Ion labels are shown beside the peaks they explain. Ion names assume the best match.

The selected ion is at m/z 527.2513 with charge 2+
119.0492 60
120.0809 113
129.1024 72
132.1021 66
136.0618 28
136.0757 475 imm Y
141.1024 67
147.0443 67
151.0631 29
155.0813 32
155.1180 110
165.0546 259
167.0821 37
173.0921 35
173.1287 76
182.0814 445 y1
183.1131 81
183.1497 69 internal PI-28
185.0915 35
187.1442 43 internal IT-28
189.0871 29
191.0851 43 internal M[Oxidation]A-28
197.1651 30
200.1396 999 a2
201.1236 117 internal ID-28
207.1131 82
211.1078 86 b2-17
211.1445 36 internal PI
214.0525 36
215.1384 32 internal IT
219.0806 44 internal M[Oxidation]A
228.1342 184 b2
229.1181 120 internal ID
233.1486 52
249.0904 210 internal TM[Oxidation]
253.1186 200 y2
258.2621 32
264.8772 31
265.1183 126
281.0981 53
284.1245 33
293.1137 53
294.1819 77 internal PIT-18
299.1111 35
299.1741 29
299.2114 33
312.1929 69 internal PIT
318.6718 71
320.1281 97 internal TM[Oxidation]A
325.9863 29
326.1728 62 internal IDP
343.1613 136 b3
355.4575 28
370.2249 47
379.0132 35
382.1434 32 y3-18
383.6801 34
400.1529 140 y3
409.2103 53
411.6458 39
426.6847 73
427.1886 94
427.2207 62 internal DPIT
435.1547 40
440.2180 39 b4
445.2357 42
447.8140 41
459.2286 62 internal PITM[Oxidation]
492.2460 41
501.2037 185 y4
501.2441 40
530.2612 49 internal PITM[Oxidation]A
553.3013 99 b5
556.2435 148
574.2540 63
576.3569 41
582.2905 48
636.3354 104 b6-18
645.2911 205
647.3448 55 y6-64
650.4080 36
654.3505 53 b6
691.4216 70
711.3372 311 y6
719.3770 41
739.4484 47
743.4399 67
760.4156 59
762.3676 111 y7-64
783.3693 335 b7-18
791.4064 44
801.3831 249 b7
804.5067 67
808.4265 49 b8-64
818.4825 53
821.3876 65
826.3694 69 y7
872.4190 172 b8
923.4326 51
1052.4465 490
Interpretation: NIDPITM[Oxidation]AY [secure, 99%]
Modified residues: oxidation on M7 | Elemental formula: C46H72N10O16S | Theoretical neutral mass: 1052.4848 Da | Error: +3.0 ppm | Cleavages seen: 7 of 8 | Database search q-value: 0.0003 | Protein: ERBB receptor feedback inhibitor 1 (ERRFI1, Q9UJM3) | Position in protein: 46-54 | Stretches of unproven order: N1-I2

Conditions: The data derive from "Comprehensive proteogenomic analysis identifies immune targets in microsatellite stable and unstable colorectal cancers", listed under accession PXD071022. In terms of species, the sample is from Homo sapiens. Experimental condition: material: primary tumor tissue (colon); clinical group: colorectal adenocarcinoma; extract: HLA class I peptides (W6/32 immunoprecipitation). Note that the peptides were measured with no protease digestion. Instrument for these spectra: Orbitrap Ascend.